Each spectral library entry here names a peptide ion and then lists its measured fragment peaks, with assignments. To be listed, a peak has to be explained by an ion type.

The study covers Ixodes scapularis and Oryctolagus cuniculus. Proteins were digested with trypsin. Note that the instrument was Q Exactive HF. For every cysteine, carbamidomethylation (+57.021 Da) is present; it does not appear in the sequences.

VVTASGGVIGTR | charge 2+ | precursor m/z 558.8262
86.097 34 imm(L/I)
158.093 12 y1-17
171.150 100 a2
175.120 19 y1
199.145 51 b2
276.165 4 y2
282.185 14 b3-18
300.194 14 b3
333.191 13 y3
446.276 11 y4
602.362 4 y6
659.387 15 y7
746.418 30 y8
918.506 13 y10
Posterior probability: 99%

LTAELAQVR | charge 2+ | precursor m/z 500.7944
72.082 5 imm(V)
74.061 4 imm(T)
84.045 3 imm(E-18)
86.097 100 imm(L/I)
101.072 1 imm(Q)
102.056 4 imm(E)
145.098 6 internal-TA-28
155.083 2 internal-TA-18
157.134 3 internal-LA-28
158.094 1 y1-17
173.093 13 internal-TA
175.120 8 y1
185.130 3 internal-LA
187.145 32 a2
197.130 21 b2-18
201.088 5 internal-AE
215.141 31 b2
243.135 7 internal-EL
268.167 8 b3-18
274.189 3 y2
302.137 2 internal-TAE
402.249 5 y3
473.287 16 y4
586.372 11 y5
715.416 5 y6
786.451 7 y7
Posterior probability: 99%

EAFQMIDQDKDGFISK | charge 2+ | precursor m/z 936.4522
129.103 43 y1-18
130.087 13 y1-17
147.114 18 y1
173.093 15 a2
183.078 11 b2-18
201.088 31 b2
216.136 18 y2-18
234.146 79 y2
276.136 79 internal-FQ
330.146 26 b3-18
347.173 29 internal-AFQ
347.230 32 y3
348.155 15 b3
407.177 13 internal-FQM
458.207 48 b4-18
476.218 27 b4
494.299 9 y4
551.323 65 y5
589.245 36 b5-18
607.258 32 b5
666.351 27 y6
698.846 12 y12(2+)
702.331 14 b6-18
720.344 10 b6
754.366 24 y13-17(2+)
794.446 41 y7
836.409 26 y14(2+)
909.477 28 y8
927.448 32 precursor-18(2+)
1020.511 32 y9-17
1037.532 24 y9
1134.552 13 y10-18
1135.551 17 y10-18 isotope
1152.561 100 y10
1265.647 72 y11
1321.590 16 b11
1396.686 51 y12
1507.720 14 y13-17
Posterior probability: 99%

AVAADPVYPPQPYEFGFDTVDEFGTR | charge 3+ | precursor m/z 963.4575
226.120 10 internal-PQ
233.130 17 internal-YP-28
242.152 13 b3
258.110 12 internal-AAD
261.125 17 internal-YP
276.168 7 y2
293.115 5 internal-YE
312.157 7 internal-DPV
323.174 33 internal-PPQ
333.190 18 y3
357.180 6 internal-VAAD
360.194 26 internal-PVY
390.169 19 internal-PYE
428.215 12 b5
480.260 29 y4
583.291 8 internal-PPQPY
591.289 11 y5-18
609.304 42 y5
624.341 14 b7
712.334 23 internal-PPQPYE
724.331 42 y6
787.404 62 b8
823.402 18 y7
890.408 7 y15(2+)
924.451 40 y8
945.437 5 y16-18(2+)
1039.477 33 y9
1042.488 13 y18-18(2+)
1051.489 100 y18(2+)
1109.572 14 b11
1186.553 17 y10
1243.565 35 y11
1390.640 22 y12
1519.694 7 y13
1779.796 21 y15
Posterior probability: 99%